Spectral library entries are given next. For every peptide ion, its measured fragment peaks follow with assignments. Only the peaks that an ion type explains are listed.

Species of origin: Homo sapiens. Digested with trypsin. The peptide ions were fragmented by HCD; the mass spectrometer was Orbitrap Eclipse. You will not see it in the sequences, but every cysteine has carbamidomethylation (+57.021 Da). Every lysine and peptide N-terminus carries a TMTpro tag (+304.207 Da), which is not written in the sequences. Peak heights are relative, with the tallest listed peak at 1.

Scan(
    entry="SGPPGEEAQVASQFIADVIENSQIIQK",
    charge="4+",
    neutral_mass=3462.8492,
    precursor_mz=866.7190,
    Mz=np.array([120.0803, 200.1021, 216.0971, 233.1640, 243.1331, 259.0917, 261.1589, 284.1233, 286.1390, 300.1546, 305.2136, 329.1447, 363.1653, 392.2459, 399.2226, 413.1656, 434.2024, 443.2252, 447.2228, 449.2673, 451.3193, 510.2184, 546.3204, 561.3680, 562.3519, 579.3779, 692.4619, 700.3940, 801.4408, 805.5458, 829.4364, 933.6042, 958.4780, 1020.6356, 1029.5154, 1134.6775, 1157.5737, 1256.6425, 1263.7223, 1327.6797, 1376.8053]),
    rel=np.array([0.11, 0.15, 0.22, 0.09, 0.09, 0.08, 0.08, 0.15, 0.11, 0.12, 0.15, 0.09, 0.13, 0.21, 0.12, 0.14, 0.10, 0.08, 0.09, 0.70, 1.00, 0.10, 0.29, 0.10, 0.28, 0.92, 0.97, 0.43, 0.08, 0.33, 0.77, 0.10, 0.53, 0.14, 0.50, 0.11, 0.46, 0.25, 0.13, 0.15, 0.08]),
    annotation=["immonium F", "int(AQ)", "int(SQ)", "int(FI-CO)", "int(IE)", "int(EE)", "int(FI)", "int(PGE)", "int(ADV)", "int(IAD)", "cleaved tag", "int(EAQ)", "int(SQF)", "b1", "int(IADV)", "int(PGEE)", "int(ASQF)", "int(NSQI)", "int(FIAD)", "b2", "y1", "int(PPGEE)", "b3", "y2-H2O", "y2-NH3", "y2", "y3", "b5", "a6", "y4", "b6", "y5", "b7", "y6", "b8", "y7", "b9", "b10", "y8", "b11", "y9"]
)
Estimated probability: 0.99

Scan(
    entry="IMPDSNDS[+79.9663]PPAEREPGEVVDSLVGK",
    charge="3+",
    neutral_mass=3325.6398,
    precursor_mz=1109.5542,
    Mz=np.array([213.0860, 227.1017, 284.1230, 300.1184, 305.2135, 383.1915, 390.3028, 418.2976, 451.3192, 508.3405, 521.3441, 529.1862, 549.3381, 551.2921, 607.4094, 680.3328, 720.4931, 761.4171, 807.5244, 844.9767, 848.4502, 922.5510, 962.4914, 1033.0623, 1042.0691, 1076.5796, 1077.0790, 1077.5168, 1146.5364, 1211.5732, 1234.6257]),
    rel=np.array([0.05, 0.05, 0.08, 0.03, 0.46, 0.08, 0.41, 1.00, 0.20, 0.49, 0.05, 0.03, 0.59, 0.05, 0.17, 0.05, 0.04, 0.15, 0.18, 0.05, 0.04, 0.05, 0.04, 0.05, 0.14, 0.05, 0.08, 0.08, 0.21, 0.04, 0.04]),
    annotation=["int(PD)", "int(EP)", "int(EPG)", "int(PDS)", "cleaved tag", "int(PGEV)", "a1", "b1", "y1", "y2", "a2", "int(PDSND)", "b2", "int(PPAER)", "y3", "int(PPAERE)", "y4", "b4", "y5", "y13^2", "b5", "y6", "b6", "y17-H2O^2", "y17^2", "y18-H3PO4^2", "y18-H3PO4^2+i", "b7", "b8-H3PO4", "b20-H3PO4^2", "y21-H3PO4^2"]
)
Estimated probability: 0.99

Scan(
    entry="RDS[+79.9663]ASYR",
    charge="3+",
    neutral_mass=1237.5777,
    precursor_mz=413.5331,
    Mz=np.array([112.0865, 136.0753, 158.0918, 175.1184, 288.6745, 305.2140, 321.1553, 323.1849, 338.1813, 380.8745, 402.2195, 425.2133, 496.2502, 565.2720, 680.2985]),
    rel=np.array([0.28, 0.90, 0.38, 1.00, 0.22, 0.37, 0.26, 0.25, 0.21, 0.19, 0.15, 0.43, 0.35, 0.50, 0.50]),
    annotation=["immonium R-NH3", "immonium Y", "y1-NH3", "y1", "b2^2", "cleaved tag", "y2-NH3", "b3-H3PO4^2", "y2", "precursor-H3PO4^3", "b5-H3PO4^2", "y3", "y4", "y5-H3PO4", "y6-H3PO4"]
)
Estimated probability: 0.99